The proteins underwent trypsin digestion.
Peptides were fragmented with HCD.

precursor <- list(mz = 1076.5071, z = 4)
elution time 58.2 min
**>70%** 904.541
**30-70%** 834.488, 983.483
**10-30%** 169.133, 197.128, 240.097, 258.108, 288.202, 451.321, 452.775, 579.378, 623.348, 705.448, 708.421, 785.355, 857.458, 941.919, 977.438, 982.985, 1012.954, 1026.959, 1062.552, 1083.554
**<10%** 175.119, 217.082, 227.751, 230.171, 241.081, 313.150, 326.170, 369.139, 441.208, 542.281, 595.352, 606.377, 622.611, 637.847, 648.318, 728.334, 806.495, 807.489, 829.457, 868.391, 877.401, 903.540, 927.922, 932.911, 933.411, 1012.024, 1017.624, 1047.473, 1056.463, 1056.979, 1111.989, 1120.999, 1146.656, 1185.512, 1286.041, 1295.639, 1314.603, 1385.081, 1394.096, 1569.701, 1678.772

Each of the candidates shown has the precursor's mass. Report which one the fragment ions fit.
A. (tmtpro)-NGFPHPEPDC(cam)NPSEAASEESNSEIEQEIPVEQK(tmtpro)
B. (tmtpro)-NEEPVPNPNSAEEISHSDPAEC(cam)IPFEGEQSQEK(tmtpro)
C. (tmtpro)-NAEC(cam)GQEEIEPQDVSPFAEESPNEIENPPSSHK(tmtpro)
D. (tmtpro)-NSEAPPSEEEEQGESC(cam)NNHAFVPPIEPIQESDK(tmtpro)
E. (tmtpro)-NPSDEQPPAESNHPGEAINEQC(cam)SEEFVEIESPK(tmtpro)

Answer: A

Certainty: 99%
Fragment matches:
169.133  PV-CO internal
197.128  PV internal
217.082  SE internal
240.097  EQ-H2O internal
258.108  EQ internal
326.170  PVE internal
451.321  y1+
452.775  y5++
542.281  b7++
579.378  y2+
595.352  a3+
623.348  b3+
648.318  b9++
708.421  y3+
728.334  b10++
785.355  b11++
807.489  y4+
857.458  b5+
868.391  b13-H2O++
877.401  b13++
904.541  y5+
932.911  b14-H2O++
933.411  b14-NH3++
941.919  b14++
977.438  b15++
1012.954  b16++
1017.624  y6+
1047.473  b17-H2O++
1056.463  b17++
1083.554  b7+
1111.989  b18-H2O++
1120.999  b18++
1146.656  y7+
1185.512  b19++
1286.041  b21++
1295.639  b9+
1385.081  b23-H2O++
1394.096  b23++
1569.701  b11+